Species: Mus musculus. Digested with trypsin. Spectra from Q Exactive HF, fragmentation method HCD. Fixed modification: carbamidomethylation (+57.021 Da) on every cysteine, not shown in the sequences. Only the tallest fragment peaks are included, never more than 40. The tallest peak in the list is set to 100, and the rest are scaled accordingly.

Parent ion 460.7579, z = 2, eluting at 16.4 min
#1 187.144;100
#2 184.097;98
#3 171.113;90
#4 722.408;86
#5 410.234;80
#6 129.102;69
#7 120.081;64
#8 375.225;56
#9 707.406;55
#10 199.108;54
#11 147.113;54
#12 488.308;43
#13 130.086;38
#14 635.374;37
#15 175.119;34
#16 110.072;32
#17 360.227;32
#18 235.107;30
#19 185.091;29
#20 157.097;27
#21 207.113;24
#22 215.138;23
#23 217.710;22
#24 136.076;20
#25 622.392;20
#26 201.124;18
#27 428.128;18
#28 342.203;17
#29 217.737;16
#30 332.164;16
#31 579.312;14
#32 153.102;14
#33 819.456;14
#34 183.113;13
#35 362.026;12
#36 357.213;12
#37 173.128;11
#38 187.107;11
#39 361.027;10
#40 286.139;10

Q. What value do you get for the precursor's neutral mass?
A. It is 919.501 Da, since (m/z − 1.00728) × 2 gives that value.

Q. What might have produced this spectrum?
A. TPSFLK[Succinyl]K - 99%

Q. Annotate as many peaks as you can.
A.
120.081,imm(F)
129.102,y(1)-H2O
130.086,y(1)-NH3
147.113,y(1)
157.097,internal-PS-CO
171.113,a(2)
185.091,internal-PS
199.108,b(2)
207.113,internal-SF-CO
235.107,internal-SF
286.139,b(3)
342.203,internal-LK[Succinyl]
357.213,y(2)-H2O
375.225,y(2)
410.234,y(6)++
488.308,y(3)
635.374,y(4)
722.408,y(5)
819.456,y(6)

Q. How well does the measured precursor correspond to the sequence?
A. Calculation gives m/z 460.7580, hence an error of -0.3 ppm.

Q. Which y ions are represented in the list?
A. y1, y2, y3, y4, y5 and y6.

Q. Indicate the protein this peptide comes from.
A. Alpha-adducin (Add1, Q9QYC0), residues 722 to 728; the same sequence is also encoded elsewhere (other genes: 2).